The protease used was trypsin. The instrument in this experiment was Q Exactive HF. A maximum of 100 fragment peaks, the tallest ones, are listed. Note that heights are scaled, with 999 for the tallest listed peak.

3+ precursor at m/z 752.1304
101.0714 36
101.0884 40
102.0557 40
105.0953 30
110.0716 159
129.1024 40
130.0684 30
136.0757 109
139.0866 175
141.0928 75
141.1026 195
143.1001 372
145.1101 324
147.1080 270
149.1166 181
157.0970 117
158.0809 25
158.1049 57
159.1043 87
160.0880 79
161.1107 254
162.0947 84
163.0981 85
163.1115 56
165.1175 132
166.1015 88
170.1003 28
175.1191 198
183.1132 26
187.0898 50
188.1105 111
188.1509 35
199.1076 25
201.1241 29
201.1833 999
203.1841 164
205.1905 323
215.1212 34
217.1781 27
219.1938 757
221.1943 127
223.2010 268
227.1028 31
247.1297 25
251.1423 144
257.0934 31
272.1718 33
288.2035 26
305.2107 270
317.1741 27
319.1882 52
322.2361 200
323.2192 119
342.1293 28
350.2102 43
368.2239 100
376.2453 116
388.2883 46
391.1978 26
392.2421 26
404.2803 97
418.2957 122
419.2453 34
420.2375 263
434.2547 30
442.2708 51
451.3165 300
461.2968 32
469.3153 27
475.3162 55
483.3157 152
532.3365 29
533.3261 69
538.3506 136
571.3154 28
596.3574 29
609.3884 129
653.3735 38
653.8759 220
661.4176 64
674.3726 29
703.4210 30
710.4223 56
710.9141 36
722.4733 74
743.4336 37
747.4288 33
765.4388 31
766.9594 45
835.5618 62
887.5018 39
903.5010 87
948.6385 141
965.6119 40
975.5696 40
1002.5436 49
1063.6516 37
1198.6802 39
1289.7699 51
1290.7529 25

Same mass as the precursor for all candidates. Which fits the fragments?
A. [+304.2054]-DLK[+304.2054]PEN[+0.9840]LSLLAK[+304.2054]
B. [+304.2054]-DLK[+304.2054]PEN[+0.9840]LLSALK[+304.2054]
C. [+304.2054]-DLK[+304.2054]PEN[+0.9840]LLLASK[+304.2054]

Choose C, [+304.2054]-DLK[+304.2054]PEN[+0.9840]LLLASK[+304.2054]. The b and y ion matches total 13 for A, 15 for B and 17 for C.

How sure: secure, 98%
Assigned peaks: 451.3165 [y1] | 538.3506 [y2] | 609.3884 [y3] | 722.4733 [y4] | 835.5618 [y5] | 948.6385 [y6] | 1063.6516 [y7] | 532.3365 [y7^2] | 1289.7699 [y9] | 420.2375 [b1] | 533.3261 [b2] | 965.6119 [b3] | 483.3157 [b3^2] | 596.3574 [b5^2] | 653.8759 [b6^2] | 710.4223 [b7^2] | 766.9594 [b8^2] | 392.2421 [a1] | 102.0557 [E immonium] | 305.2107 [intact tag]